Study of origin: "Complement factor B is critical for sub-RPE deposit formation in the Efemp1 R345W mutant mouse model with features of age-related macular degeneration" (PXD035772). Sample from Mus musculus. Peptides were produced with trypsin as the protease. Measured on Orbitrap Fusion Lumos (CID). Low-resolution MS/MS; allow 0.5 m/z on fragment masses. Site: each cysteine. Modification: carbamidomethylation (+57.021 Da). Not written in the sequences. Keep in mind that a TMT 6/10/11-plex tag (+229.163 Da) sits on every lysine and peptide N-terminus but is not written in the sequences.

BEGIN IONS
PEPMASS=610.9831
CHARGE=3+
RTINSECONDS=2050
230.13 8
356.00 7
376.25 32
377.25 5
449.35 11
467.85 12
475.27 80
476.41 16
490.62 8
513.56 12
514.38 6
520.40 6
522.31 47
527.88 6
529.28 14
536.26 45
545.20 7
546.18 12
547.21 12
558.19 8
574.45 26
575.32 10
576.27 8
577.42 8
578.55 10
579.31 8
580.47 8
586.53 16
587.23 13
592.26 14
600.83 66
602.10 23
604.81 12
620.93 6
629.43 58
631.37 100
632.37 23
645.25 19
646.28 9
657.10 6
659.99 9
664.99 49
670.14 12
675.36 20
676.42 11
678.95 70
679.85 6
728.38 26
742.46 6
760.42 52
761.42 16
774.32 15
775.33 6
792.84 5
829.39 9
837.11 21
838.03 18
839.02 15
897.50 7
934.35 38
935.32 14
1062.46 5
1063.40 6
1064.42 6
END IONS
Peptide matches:
1. NGQMNCHEGVVK (firm)
Modified residues: only the fixed ones
Precursor error: -0.4 ppm
Species: Mus musculus
Interpreted peaks: 376.25: y1 | 377.25: y1 13C | 449.35: y6++ | 467.85: b6++ | 475.27: y2 | 476.41: y2 13C | 520.40: y7-H2O++ | 529.28: b3 or y7++ | 536.26: b7++ | 574.45: y3 | 575.32: y3 13C | 577.42: y8-H2O++ | 586.53: y8++ | 600.83: b8++ | 629.43: b9++ | 631.37: y4 | 632.37: y4 13C | 678.95: b10++ | 728.38: b11++ | 742.46: y5-H2O | 760.42: y5 | 761.42: y5 13C | 774.32: b5 | 775.33: b5 13C | 897.50: y6 | 934.35: b6 | 935.32: b6 13C